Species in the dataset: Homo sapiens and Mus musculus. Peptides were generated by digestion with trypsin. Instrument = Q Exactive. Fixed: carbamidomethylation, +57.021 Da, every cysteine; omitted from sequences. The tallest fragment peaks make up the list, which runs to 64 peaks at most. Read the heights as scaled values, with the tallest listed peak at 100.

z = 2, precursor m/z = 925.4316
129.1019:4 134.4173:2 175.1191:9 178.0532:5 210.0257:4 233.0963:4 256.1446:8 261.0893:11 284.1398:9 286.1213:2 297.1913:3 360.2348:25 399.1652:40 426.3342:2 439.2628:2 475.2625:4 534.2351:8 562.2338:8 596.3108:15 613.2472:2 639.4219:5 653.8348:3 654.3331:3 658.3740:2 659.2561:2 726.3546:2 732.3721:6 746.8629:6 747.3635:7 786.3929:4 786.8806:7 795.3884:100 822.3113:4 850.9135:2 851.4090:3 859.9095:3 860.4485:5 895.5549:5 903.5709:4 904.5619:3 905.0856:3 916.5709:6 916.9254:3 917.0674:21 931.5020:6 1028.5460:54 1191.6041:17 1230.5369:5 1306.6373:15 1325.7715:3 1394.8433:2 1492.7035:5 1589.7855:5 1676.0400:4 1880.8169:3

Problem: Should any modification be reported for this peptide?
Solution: No, nothing to report.

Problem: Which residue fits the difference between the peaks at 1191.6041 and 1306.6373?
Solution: Here the gap is 115.0332, a match for aspartate (D) with its residue mass of 115.0269.

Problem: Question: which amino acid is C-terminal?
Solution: It is arginine (R).

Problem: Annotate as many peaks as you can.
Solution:
* 175.1191 = y1
* 360.2348 = y3
* 475.2625 = y4
* 732.3721 = y6
* 860.4485 = y7
* 931.5020 = y8
* 1028.5460 = y9
* 1191.6041 = y10
* 596.3108 = y10^2
* 1306.6373 = y11
* 653.8348 = y11^2
* 1492.7035 = y12
* 746.8629 = y12^2
* 1589.7855 = y13
* 795.3884 = y13^2
* 859.9095 = y14^2
* 261.0893 = b2
* 659.2561 = b5
* 822.3113 = b6
* 786.3929 = y13-H2O^2
* 786.8806 = y13-NH3^2
* 850.9135 = y14-H2O^2
* 851.4090 = y14-NH3^2
* 233.0963 = a2
* 916.9254 = precursor-NH3^2
* 256.1446 = internal PW-CO
* 284.1398 = internal PW
* 297.1913 = internal PAK
* 399.1652 = internal PWD
* 654.3331 = y11^2 iso1
* 747.3635 = y12^2 iso1

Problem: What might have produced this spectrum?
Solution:
- MEPWDYPAKQEDKGR [0.99]